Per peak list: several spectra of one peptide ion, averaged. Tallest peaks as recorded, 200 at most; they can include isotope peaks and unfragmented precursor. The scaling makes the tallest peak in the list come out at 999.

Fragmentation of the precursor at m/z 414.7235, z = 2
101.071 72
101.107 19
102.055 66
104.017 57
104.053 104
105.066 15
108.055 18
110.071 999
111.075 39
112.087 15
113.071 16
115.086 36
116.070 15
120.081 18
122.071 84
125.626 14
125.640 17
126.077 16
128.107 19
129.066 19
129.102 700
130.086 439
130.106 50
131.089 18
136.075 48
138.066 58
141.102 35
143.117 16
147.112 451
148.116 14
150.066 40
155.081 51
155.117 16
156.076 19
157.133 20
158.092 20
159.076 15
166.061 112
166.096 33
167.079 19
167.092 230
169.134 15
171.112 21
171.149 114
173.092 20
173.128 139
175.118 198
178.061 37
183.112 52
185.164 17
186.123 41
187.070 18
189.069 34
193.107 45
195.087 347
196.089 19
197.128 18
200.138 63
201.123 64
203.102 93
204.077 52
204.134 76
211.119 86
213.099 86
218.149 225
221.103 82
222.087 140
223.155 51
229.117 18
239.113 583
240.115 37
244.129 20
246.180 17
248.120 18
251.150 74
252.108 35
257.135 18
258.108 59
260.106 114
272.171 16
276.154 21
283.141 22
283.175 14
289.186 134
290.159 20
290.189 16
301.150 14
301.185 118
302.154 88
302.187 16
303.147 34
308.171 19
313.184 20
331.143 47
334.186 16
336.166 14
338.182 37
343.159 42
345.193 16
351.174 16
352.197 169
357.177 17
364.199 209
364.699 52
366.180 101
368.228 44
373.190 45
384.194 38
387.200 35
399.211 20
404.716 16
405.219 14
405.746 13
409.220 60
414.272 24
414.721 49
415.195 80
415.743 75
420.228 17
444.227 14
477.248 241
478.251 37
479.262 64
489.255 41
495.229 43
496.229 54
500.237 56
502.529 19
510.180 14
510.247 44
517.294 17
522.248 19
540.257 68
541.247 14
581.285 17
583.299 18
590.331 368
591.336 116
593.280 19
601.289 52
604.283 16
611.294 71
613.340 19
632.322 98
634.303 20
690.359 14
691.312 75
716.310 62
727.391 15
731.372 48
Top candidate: THLGMAAK
Confidence in the match: 0.99
Elemental formula: C35H61N11O10S; Share of listed intensity explained: 57%; Residues whose order the peaks leave open: none
Ions assigned: imm(K) = 101.107, imm(M) = 104.053, imm(H) = 110.071, imm(H) M+1 = 111.075, y1-H2O = 129.102, y1-NH3 = 130.086, y1-H2O M+1 = 130.106, y1-NH3 M+1 = 131.089, int. LG-CO = 143.117, y1 = 147.112, y1 M+1 = 148.116, int. LG = 171.112, int. GM = 189.069, y2-H2O = 200.138, y2-NH3 = 201.123, a2 = 211.119, y2 = 218.149, b2-H2O = 221.103, int. HL-CO = 223.155, b2 = 239.113, b2 M+1 = 240.115, int. HL = 251.150, int. GMA = 260.106, y3 = 289.186, y3 M+1 = 290.189, int. LGM = 302.154, int. HLG = 308.171, int. GMAA = 331.143, b3-H2O = 334.186, b3 = 352.197, y7++ = 364.199, y7++ M+1 = 364.699, int. LGMA = 373.190, b4 = 409.220, p++ = 414.721, y4 = 420.228, y5 = 477.248, y5 M+1 = 478.251, b5-H2O = 522.248, b5 = 540.257, a6 = 583.299, y6 = 590.331, y6 M+1 = 591.336, b6-H2O = 593.280, b6 = 611.294, y7 = 727.391

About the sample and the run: Source species: Escherichia coli. The fragments were produced by HCD.